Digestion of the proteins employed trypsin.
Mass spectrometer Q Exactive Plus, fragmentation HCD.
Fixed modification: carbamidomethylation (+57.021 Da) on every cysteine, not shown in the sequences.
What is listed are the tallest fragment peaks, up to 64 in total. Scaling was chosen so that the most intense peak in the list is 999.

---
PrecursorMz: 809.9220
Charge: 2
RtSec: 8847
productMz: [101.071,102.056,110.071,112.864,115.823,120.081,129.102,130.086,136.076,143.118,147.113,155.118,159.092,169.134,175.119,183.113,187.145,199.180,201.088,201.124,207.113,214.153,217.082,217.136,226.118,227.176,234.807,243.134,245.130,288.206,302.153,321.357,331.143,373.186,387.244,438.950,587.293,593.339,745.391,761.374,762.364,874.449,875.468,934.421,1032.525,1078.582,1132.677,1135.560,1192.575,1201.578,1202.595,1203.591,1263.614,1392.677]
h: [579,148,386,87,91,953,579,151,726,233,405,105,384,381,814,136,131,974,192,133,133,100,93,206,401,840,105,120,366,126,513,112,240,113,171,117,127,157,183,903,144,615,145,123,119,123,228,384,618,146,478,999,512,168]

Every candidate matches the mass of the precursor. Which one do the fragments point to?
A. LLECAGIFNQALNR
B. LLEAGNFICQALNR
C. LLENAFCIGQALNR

LLEAGNFICQALNR (B).

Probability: 0.99
Peak annotations: 175.119: y1; 761.374: y6; 874.449: y7; 1135.560: y9; 1192.575: y10; 1263.614: y11; 1392.677: y12; 227.176: b2; 745.391: b7; 199.180: a2; 101.071: imm(Q); 102.056: imm(E); 120.081: imm(F)